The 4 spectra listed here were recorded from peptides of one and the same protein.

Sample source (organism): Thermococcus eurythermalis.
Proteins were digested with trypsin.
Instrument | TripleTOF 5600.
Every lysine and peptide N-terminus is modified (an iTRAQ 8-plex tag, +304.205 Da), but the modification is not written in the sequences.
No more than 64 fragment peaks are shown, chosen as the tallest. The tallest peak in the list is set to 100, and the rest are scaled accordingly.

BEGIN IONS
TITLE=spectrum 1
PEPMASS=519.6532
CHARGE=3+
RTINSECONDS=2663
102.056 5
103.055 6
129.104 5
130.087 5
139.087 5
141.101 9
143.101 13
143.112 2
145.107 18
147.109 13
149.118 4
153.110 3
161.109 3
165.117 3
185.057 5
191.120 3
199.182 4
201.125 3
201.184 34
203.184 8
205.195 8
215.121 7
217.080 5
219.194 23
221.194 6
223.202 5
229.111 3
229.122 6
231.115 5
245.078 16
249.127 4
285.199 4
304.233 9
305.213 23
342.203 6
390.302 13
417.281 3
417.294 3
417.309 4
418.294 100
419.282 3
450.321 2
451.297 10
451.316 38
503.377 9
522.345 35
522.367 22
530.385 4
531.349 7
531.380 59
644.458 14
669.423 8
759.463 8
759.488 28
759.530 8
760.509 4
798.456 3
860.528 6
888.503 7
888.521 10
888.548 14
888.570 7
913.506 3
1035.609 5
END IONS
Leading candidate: ILLDEFAK - 99%
Fragment matches:
* 451.316 = y(1)
* 522.345 = y(2)
* 669.423 = y(3)
* 798.456 = y(4)
* 913.506 = y(5)
* 418.294 = b(1)
* 531.380 = b(2)
* 644.458 = b(3)
* 759.488 = b(4)
* 888.521 = b(5)
* 1035.609 = b(6)
* 390.302 = a(1)
* 503.377 = a(2)
* 860.528 = a(5)
* 201.125 = int. LD-CO
* 217.080 = int. DE-CO
* 229.122 = int. LD
* 245.078 = int. DE
* 342.203 = int. LLD
* 102.056 = E immonium
* 305.213 = cleaved tag

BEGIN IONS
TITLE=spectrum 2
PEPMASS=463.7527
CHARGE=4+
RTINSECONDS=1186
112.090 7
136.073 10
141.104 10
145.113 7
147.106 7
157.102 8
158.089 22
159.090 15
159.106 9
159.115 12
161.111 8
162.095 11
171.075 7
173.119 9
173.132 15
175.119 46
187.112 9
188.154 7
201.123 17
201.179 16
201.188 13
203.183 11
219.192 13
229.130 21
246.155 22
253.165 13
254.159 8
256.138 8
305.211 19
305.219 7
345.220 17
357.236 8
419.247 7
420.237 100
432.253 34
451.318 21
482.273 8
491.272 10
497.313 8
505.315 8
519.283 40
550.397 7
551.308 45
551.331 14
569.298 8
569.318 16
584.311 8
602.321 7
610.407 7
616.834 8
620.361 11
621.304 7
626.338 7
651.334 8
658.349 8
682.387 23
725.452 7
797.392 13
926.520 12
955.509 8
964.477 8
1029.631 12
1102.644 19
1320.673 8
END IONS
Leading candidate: DISLRPDMTSSVAR - 99%
Fragment matches:
* 175.119 = y(1)
* 246.155 = y(2)
* 345.220 = y(3)
* 173.119 = y(3)++
* 432.253 = y(4)
* 519.283 = y(5)
* 420.237 = b(1)
* 620.361 = b(3)
* 551.308 = b(7)++
* 616.834 = b(8)++
* 158.089 = y(1)-NH3
* 229.130 = y(2)-NH3
* 651.334 = y(12)-H2O++
* 658.349 = b(9)-H2O++
* 505.315 = a(2)
* 201.123 = int. IS
* 254.159 = int. RP
* 482.273 = int. LRPD
* 112.090 = R-NH3 immonium
* 305.211 = cleaved tag

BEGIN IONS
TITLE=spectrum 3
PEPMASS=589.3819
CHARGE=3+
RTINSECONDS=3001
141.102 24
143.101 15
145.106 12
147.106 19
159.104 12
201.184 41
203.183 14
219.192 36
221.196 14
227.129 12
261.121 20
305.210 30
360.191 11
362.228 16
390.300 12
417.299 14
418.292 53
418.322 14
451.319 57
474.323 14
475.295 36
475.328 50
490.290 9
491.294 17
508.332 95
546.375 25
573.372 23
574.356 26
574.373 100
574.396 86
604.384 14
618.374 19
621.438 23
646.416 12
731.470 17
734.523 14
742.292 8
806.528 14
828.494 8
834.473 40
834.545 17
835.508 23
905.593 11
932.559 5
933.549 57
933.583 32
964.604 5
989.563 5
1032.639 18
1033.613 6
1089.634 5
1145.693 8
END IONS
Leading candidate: LGVPYVVLIGK - 99%
Fragment matches:
* 451.319 = y(1)
* 508.332 = y(2)
* 621.438 = y(3)
* 734.523 = y(4)
* 417.299 = y(5)++
* 646.416 = y(9)++
* 418.292 = b(1)
* 475.328 = b(2)
* 574.396 = b(3)
* 834.473 = b(5)
* 933.583 = b(6)
* 1032.639 = b(7)
* 1145.693 = b(8)
* 491.294 = y(2)-NH3
* 604.384 = y(3)-NH3
* 390.300 = a(1)
* 546.375 = a(3)
* 261.121 = int. PY
* 360.191 = int. VPY
* 475.295 = int. YVVL
* 305.210 = cleaved tag

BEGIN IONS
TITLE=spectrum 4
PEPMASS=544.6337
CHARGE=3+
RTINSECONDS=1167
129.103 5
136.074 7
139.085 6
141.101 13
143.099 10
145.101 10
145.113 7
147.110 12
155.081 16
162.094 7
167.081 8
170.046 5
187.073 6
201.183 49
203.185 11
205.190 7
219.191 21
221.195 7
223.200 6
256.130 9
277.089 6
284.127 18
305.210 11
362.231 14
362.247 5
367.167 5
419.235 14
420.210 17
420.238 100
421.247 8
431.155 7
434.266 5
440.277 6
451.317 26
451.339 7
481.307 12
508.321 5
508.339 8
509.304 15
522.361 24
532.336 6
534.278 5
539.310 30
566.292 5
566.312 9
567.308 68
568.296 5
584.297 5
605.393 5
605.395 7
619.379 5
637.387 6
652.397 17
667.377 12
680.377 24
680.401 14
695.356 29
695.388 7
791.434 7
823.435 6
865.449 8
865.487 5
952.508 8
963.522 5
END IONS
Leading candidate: DFLPGEM[Oxidation]AK - 98%
Fragment matches:
* 451.317 = y(1)
* 522.361 = y(2)
* 952.508 = y(6)
* 420.238 = b(1)
* 567.308 = b(2)
* 680.401 = b(3)
* 963.522 = b(6)
* 605.393 = y(3)-CH4SO
* 419.235 = y(5)-H2O++
* 539.310 = a(2)
* 652.397 = a(3)
* 284.127 = int. PGE
* 431.155 = int. PGEM[Oxidation]
* 305.210 = cleaved tag
* 421.247 = b(1) 13C

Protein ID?
Histidine--tRNA ligase (hisS, A0A097QSC5).

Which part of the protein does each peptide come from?
DFLPGEMAK (11-19), DISLRPDMTSSVAR (72-85), ILLDEFAK (163-170), LGVPYVVLIGK (389-399).

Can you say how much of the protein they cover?
42 of 435 residues, which is 10%.